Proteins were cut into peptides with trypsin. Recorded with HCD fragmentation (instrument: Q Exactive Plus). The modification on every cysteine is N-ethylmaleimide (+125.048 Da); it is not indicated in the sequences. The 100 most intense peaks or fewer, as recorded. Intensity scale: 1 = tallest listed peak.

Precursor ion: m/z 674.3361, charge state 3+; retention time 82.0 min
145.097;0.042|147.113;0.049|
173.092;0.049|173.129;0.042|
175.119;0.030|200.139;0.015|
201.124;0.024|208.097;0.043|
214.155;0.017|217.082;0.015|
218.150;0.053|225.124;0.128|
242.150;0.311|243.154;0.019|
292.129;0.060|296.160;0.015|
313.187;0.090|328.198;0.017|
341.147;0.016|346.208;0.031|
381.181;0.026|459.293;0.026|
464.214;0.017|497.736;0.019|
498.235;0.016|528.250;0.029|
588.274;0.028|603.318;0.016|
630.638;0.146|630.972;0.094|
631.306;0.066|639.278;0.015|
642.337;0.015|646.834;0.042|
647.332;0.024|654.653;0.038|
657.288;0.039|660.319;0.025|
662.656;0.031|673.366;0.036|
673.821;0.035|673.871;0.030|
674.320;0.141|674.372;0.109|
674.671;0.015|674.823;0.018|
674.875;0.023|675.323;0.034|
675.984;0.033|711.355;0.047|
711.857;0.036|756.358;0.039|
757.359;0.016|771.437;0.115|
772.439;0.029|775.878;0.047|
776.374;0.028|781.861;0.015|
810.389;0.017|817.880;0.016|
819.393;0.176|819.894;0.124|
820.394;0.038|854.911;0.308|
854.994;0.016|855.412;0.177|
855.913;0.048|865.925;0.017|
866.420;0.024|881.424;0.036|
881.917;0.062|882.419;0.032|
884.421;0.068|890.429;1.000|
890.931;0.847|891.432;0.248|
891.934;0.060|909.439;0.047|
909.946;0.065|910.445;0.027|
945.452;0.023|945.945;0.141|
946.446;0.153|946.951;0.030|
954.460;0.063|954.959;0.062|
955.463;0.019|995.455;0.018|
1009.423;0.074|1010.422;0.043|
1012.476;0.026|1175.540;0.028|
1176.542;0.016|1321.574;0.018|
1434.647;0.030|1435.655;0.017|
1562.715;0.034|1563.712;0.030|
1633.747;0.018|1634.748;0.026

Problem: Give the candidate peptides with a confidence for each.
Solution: LQAASEESYRDPTNLQAK
How sure: high

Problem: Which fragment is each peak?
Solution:
147.113,y1
200.139,y2-H2O
201.124,y2-NH3
214.155,a2
217.082,internal-SE
218.150,y2
225.124,b2-NH3
242.150,b2
243.154,b2+i
296.160,b3-NH3
313.187,b3
328.198,y3-H2O
346.208,y3
459.293,y4
603.318,y10²⁺
646.834,y11²⁺
647.332,y11²⁺+i
711.355,y12²⁺
711.857,y12²⁺+i
771.437,y7
772.439,y7+i
775.878,y13²⁺
776.374,y13²⁺+i
781.861,b14²⁺
810.389,y14-H2O²⁺
819.393,y14²⁺
819.894,y14²⁺+i
820.394,y14²⁺+2i
854.911,y15²⁺
855.412,y15²⁺+i
855.913,y15²⁺+2i
881.424,y16-H2O²⁺
881.917,y16-NH3²⁺
882.419,y16-NH3²⁺+i
890.429,y16²⁺
890.931,y16²⁺+i
891.432,y16²⁺+2i
891.934,y16²⁺+3i
945.452,y17-H2O²⁺
945.945,y17-NH3²⁺
946.446,y17-NH3²⁺+i
946.951,y17-NH3²⁺+2i
954.460,y17²⁺
954.959,y17²⁺+i
955.463,y17²⁺+2i
1562.715,b14
1563.712,b14+i

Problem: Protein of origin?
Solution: Spectrin alpha chain (alpha-Spec, P13395), residues 67 to 84.

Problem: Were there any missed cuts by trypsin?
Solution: 1 missed: after R10.

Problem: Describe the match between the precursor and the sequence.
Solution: Calc. m/z 674.3360, error +0.2 ppm.